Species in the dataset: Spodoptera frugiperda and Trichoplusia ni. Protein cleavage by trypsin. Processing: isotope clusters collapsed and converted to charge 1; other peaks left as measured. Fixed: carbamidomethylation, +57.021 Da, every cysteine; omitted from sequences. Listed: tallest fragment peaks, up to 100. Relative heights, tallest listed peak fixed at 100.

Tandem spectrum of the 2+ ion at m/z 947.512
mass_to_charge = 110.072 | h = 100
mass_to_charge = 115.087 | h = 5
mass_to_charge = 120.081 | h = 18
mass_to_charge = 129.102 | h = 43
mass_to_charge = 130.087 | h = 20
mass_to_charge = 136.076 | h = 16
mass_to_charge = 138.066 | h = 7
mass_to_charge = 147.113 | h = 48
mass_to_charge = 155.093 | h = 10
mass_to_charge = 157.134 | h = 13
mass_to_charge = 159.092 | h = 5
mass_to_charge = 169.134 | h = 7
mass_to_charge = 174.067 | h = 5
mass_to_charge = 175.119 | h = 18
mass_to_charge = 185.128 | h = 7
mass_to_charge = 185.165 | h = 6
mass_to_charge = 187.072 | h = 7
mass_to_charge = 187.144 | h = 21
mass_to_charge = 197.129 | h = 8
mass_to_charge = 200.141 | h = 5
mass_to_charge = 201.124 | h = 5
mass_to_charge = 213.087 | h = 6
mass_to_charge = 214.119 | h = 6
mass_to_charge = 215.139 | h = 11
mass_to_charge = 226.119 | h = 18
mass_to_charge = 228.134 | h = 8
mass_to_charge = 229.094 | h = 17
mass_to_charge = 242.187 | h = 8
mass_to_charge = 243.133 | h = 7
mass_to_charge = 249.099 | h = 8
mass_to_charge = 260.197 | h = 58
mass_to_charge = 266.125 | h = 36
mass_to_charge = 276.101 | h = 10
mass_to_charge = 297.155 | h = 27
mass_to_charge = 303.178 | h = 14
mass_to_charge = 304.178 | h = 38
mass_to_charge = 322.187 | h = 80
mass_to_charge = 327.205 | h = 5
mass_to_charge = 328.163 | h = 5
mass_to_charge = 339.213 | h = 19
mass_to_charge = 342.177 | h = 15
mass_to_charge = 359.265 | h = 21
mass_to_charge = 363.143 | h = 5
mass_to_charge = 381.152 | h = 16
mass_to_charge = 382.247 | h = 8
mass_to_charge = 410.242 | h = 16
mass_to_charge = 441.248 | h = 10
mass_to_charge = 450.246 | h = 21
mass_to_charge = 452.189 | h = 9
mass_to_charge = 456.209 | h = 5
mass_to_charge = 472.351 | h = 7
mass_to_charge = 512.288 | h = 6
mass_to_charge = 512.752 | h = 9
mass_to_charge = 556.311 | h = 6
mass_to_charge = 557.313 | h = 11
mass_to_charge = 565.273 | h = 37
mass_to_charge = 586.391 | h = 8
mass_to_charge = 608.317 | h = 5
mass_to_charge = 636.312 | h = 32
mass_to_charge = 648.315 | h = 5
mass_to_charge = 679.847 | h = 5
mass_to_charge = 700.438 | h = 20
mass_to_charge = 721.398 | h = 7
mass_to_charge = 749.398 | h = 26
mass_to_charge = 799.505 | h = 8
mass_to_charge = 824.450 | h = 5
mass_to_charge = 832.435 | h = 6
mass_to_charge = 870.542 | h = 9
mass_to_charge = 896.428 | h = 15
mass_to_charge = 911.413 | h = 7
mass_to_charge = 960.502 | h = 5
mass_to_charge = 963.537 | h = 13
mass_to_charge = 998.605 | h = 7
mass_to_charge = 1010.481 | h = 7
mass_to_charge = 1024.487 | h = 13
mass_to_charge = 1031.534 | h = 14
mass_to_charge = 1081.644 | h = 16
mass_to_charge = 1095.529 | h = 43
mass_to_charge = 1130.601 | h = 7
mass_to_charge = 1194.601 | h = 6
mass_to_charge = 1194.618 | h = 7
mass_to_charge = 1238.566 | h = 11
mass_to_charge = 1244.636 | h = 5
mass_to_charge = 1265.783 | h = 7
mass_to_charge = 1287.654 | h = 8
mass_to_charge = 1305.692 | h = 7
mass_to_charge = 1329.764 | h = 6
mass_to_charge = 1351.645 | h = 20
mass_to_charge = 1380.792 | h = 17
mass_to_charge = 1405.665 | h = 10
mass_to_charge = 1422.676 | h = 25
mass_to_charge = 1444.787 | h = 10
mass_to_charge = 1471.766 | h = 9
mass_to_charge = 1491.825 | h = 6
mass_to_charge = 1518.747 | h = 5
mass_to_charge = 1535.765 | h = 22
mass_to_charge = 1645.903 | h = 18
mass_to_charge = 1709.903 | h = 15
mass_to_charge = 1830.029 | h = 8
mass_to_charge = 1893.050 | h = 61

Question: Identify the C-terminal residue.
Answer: Lysine, K.

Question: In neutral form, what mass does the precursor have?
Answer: From (m/z − 1.00728) × 2 we get 1893.009 Da.

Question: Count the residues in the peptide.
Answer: It contains 17 residues.

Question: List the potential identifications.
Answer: AIHQDALM[+15.9949]QAVNNLVLK [99%]

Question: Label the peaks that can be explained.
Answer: Imm-H 110.072; b3 322.187; y2 260.197; y1 147.113; b10 1095.529; y1-18 129.102; b3-18 304.178; b5 565.273; int. HQ 266.125; b6 636.312; b7 749.398; b13 1422.676; b14 1535.765; y3 359.265; b4 450.246; y6 700.438; y1-17 130.087; y15-64 1645.903; y13-64 1380.792; int. NN 229.094; int. HQD 381.152; y10-64 1081.644; y15 1709.903; int. NNL 342.177; b8 896.428; b10-64 1031.534; a2 157.134; b9 1024.487; int. M[+15.9949]Q 276.101; y13 1444.787; int. VNNL 441.248; b13-17 1405.665; y8 870.542; int. HQDA 452.189; b9^2+ 512.752; b14-64 1471.766; int. NL 228.134; y7 799.505; y2-18 242.187; y5 586.391; int. DA 187.072; b2 185.128; a7 721.398; b11-64 1130.601; y4 472.351; y9 998.605; int. VN 214.119; b11 1194.601; b8-64 832.435; y12 1329.764; int. VNN 328.163; b12-64 1244.636; a6 608.317; b14-17 1518.747; int. NL-28 200.141; int. NLV 327.205

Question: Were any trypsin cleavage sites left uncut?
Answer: None were missed.

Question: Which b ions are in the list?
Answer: b2, b3, b4, b5, b6, b7, b8, b9, b10, b11, b13 and b14.

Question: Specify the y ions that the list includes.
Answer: y1, y2, y3, y4, y5, y6, y7, y8, y9, y12, y13 and y15.